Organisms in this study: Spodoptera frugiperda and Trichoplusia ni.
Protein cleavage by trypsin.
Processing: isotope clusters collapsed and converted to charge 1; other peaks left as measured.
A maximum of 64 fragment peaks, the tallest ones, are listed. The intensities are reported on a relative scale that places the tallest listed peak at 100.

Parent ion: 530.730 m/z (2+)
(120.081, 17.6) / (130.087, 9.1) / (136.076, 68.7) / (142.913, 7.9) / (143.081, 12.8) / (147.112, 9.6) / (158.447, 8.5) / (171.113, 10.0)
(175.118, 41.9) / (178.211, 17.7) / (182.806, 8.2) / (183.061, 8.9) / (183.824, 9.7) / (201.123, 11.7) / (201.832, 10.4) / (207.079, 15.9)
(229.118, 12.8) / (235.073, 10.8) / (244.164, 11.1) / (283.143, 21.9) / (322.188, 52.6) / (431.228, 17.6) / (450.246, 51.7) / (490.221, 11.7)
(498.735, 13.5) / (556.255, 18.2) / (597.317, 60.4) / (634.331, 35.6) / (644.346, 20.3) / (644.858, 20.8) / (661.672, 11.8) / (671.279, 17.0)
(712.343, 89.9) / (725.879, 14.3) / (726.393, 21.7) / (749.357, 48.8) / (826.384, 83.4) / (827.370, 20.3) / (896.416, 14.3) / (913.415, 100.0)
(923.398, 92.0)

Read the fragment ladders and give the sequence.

With m/z 530.730 and charge 2+, the precursor has a neutral mass of 1059.445 Da.

y ions read from the C-terminal end; the starting point is water plus a proton (19.018):
y1 175.118: +156.100 = R
y2 322.188: +147.070 = F
y3 450.246: +128.058 = Q
y4 597.317: +147.071 = F
y5 712.343: +115.026 = D
y6 826.384: +114.041 = N
y7 913.415: +87.031 = S
Gap from the last y ion to MH+: 147.04 = M(+15.99)

M[+15.9949]SNDFQFR matches; calculated mass 1059.444 Da.

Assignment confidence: 0.99
Labelled peaks: 175.118 -> y1 | 322.188 -> y2 | 450.246 -> y3 | 597.317 -> y4 | 712.343 -> y5 | 826.384 -> y6 | 913.415 -> y7 | 235.073 -> b2 | 207.079 -> a2 | 120.081 -> imm. F